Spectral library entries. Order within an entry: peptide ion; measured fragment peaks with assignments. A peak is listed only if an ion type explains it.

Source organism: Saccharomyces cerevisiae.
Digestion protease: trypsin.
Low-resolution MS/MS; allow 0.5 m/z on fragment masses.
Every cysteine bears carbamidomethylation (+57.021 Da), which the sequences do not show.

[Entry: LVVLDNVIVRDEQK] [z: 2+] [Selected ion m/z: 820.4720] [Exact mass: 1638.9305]
mz|Int.|Annotation
213.20|22|b2
275.21|28|y2
312.27|72|b3
386.25|24|y3-18
404.26|50|y3
425.35|21|b4
550.82|21|y9^2+
608.36|32|y10^2+
637.39|32|b6-17
654.41|19|b6
664.90|23|y11^2+
675.38|86|y5
676.39|44|y5 isotope
714.44|100|y12^2+
763.96|19|y13^2+
866.57|21|b8
887.53|24|y7
986.60|28|y8
1215.61|22|y10
Confidence in the match: firm, 99%